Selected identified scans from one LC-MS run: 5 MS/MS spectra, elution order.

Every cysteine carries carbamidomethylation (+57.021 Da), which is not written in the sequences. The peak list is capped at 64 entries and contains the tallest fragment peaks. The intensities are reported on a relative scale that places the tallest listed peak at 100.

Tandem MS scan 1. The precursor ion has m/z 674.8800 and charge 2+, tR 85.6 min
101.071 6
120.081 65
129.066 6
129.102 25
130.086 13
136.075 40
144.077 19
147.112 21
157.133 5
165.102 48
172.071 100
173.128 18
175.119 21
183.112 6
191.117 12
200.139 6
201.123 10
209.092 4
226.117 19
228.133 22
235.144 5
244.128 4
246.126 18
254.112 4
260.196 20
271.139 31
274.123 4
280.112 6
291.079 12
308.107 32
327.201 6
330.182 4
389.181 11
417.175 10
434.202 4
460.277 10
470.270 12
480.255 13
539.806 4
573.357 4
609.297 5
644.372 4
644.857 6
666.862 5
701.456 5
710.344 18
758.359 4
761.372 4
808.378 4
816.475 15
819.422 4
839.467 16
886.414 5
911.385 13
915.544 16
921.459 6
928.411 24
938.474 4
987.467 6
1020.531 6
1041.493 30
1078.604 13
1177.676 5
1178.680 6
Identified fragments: Q immonium 101.07, y1-H2O 129.10, y1-NH3 130.09, Y immonium 136.08, a1 144.08, y1 147.11, b1 172.07, b2-NH3 254.11, y2 260.20, b2 271.14, b3-NH3 417.18, b3 434.20, y4 460.28, y9 2+ 539.81, y5 573.36, y6 701.46, y7 816.48, y8 915.54, y9 1078.60, y10 1177.68, y10 iso1 1178.68
Matches:
#1 (+43.01)-QVYVDKLAELK, near certain, 99%
Organism: Homo sapiens

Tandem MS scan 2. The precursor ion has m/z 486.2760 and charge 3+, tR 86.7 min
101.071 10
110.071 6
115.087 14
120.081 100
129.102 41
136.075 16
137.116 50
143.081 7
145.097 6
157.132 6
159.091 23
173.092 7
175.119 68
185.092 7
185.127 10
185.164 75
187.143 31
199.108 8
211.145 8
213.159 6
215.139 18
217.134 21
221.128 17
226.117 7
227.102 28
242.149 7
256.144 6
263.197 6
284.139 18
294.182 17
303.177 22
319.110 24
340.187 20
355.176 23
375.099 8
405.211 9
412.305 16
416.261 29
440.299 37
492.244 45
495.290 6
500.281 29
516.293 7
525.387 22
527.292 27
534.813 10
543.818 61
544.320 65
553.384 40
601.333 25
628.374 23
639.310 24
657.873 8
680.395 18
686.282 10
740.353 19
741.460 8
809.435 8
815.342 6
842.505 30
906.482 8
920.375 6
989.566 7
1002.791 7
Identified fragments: a1 115.09, F immonium 120.08, b1 143.08, y1 175.12, y8 2+ 495.29, y4 500.28, y9-H2O 2+ 534.81, y9 2+ 543.82, y9 2+ iso1 544.32, y10 2+ 601.33, y5 628.37, y11 2+ 657.87, y6 741.46, y7 842.51, y8 989.57
Matches:
#1 (+43.01)-VLDPFTIKPLDR, near certain, 99%
Organism: Homo sapiens

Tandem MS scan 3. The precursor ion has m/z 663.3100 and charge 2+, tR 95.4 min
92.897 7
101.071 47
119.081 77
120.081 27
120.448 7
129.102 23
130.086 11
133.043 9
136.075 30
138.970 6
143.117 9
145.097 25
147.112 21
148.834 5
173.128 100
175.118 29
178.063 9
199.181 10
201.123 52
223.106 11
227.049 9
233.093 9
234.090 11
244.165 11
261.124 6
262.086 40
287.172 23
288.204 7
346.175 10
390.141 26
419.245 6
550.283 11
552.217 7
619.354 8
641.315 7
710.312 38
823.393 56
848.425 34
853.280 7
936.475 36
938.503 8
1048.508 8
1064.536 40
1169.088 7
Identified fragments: Q immonium 101.07, C(cam) immonium 133.04, y1 175.12, a2 234.09, b2 262.09, y2 288.20, b3 390.14, y3 419.25, y4 550.28, y5 710.31, y6 823.39, y7 936.48, y8 1064.54
Matches:
#1 TCQILCMMLR, very likely, 90%
Organism: Homo sapiens

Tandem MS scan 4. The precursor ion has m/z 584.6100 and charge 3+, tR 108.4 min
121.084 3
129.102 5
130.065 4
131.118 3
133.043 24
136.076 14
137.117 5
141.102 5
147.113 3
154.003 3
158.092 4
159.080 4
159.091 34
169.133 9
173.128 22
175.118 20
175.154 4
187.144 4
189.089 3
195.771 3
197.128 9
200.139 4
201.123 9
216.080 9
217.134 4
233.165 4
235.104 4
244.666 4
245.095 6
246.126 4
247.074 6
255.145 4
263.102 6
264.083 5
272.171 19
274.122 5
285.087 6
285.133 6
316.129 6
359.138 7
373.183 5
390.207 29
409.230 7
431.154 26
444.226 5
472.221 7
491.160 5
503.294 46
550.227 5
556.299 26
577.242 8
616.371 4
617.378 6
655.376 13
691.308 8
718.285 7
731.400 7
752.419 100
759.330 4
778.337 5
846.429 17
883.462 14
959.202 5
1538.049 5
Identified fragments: C(cam) immonium 133.04, a2 158.09, y1 175.12, y2-NH3 255.15, y2 272.17, b3-NH3 316.13, y3 409.23, b4-NH3 431.15, y4 556.30, b5-H2O 577.24, b6-NH3 691.31, y6 752.42, y7 883.46
Matches:
#1 QGFDFLCMPVFHPR via the M+1 peak, very likely, 90%
Organism: Homo sapiens

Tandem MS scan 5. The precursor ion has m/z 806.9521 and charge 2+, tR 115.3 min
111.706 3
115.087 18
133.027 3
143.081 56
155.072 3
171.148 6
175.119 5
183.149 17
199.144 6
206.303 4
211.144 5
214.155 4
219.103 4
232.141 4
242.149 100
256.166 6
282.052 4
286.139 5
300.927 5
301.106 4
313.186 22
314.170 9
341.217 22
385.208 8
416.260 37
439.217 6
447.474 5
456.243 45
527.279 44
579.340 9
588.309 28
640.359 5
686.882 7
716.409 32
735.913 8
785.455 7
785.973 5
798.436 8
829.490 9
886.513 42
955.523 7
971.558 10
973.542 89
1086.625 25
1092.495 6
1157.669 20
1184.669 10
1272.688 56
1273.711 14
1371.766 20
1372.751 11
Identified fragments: a1 115.09, b1 143.08, int VV-CO 171.15, y1 175.12, int VV 199.14, a2 214.16, y2 232.14, b2 242.15, int VDA 286.14, int VVD 314.17, b3 341.22, int VVDA 385.21, y4 416.26, b4 456.24, b5 527.28, y12 2+ 579.34, y6 588.31, b6 640.36, y7 716.41, y15 2+ 735.91, precursor-NH3 2+ 798.44, y8 829.49, y9 886.51, y10-H2O 955.52, y10 973.54, y11 1086.63, y12 1157.67, y13 1272.69, y14 1371.77
Matches:
#1 (+43.01)-VVVDALSGLKGDLAGR, near certain, 99%
Organism: Homo sapiens

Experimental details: Sample from Homo sapiens. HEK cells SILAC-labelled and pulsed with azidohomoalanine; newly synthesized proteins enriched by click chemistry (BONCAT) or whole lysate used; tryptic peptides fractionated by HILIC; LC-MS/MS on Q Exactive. Sample details: material: cultured cells; fraction: HILIC fraction 8. Protease for the digest: trypsin. The experiment used HCD for fragmentation.